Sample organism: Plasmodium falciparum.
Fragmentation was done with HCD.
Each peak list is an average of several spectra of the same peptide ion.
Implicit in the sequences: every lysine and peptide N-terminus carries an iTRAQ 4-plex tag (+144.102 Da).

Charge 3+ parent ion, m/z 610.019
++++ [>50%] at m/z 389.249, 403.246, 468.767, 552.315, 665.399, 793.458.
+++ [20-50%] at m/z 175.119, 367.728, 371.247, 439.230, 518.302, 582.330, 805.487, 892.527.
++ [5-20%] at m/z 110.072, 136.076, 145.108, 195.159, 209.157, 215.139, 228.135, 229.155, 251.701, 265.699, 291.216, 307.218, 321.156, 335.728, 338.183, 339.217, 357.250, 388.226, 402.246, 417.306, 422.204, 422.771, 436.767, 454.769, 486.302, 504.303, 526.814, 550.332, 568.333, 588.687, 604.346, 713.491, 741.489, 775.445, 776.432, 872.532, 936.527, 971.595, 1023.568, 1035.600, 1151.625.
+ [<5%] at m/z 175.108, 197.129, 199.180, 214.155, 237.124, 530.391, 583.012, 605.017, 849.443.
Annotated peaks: 175.119 -> y(1) +R; 338.183 -> y(2) +Y; 439.230 -> y(3) +T; 552.315 -> y(4) +I; 665.399 -> y(5) +I; 793.458 -> y(6) +Q; 892.527 -> y(7) +V; 1023.568 -> y(8) +M; 1151.625 -> y(10) +GA; 417.306 -> b(1) +K; 209.157 -> b(1)^2; 530.391 -> b(2) +I; 265.699 -> b(2)^2; 339.217 -> b(3)^2 +M(+15.99); 367.728 -> b(4)^2 +G; 805.487 -> b(5) +A; 403.246 -> b(5)^2; 936.527 -> b(6) +M; 468.767 -> b(6)^2; 1035.600 -> b(7) +V; 518.302 -> b(7)^2; 582.330 -> b(8)^2 +Q; 321.156 -> y(2)-17; 422.204 -> y(3)-17; 775.445 -> y(6)-18; 776.432 -> y(6)-17; 388.226 -> y(6)-18^2; 741.489 -> b(5)-64; 872.532 -> b(6)-64; 971.595 -> b(7)-64; 588.687 -> precursor-64^3; 604.346 -> precursor-17^3; 197.129 -> internal IT-18; 215.139 -> internal IT; 228.135 -> internal VQ; 136.076 -> Imm-Y; 145.108 -> whole tag
Peptide call: KIM(+15.99)GAMVQIITYR
Estimated probability: 0.99
Mods: oxidation on M3
Formula: C76[13C]6H142N20[15N]2O20S2
Intensity explained: 73%
Bonds covered: 12 of 12
Stretches of unproven order: none